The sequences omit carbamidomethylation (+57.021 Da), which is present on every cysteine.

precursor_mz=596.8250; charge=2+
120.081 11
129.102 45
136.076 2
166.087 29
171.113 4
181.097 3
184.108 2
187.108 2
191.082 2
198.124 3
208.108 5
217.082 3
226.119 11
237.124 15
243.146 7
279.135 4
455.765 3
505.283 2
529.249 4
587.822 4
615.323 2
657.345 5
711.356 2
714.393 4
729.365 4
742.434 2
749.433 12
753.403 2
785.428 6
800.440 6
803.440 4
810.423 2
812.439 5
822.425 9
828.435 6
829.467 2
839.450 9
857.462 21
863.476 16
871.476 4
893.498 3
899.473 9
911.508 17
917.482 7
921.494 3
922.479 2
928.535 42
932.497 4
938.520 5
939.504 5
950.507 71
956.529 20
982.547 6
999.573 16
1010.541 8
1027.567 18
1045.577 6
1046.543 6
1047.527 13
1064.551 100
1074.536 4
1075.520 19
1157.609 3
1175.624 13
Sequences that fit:
1) KNSNGRLSVAF - high, 99%
Molecular formula: C51H85N17O16; Monoisotopic mass: 1191.6360 Da; Precursor error: -0.5 ppm; Bond coverage: 8 of 10; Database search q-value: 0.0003; Protein's organism: Caenorhabditis elegans; Neutral mass: 1191.635 Da; Residues whose order the peaks leave open: G5-R6, L7-S8
Annotation: y(10) 1064.551, y(9) 950.507, a(9) 928.535, y(1) 166.087, b(8) 857.462, b(9) 956.529, b(10) 1027.567, y(8) 863.476, a(10) 999.573, y(2) 237.124, y(10)-NH3 1047.527, y(7) 749.433, b(2)-NH3 226.119, imm(F) 120.081, b(8)-H2O 839.450, b(10)-NH3 1010.541, b(2) 243.146, y(10)-H2O 1046.543, b(9)-NH3 939.504, b(9)-H2O 938.520, b(6) 657.345, y(9)-H2O 932.497, p-H2O(2+) 587.822, int. VA 171.113, int. SV 187.108, b(10)-H2O(2+) 505.283, a(8) 829.467, b(7)-NH3 753.403

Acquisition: Sample source (organism): Caenorhabditis elegans. Protease for the digest: chymotrypsin.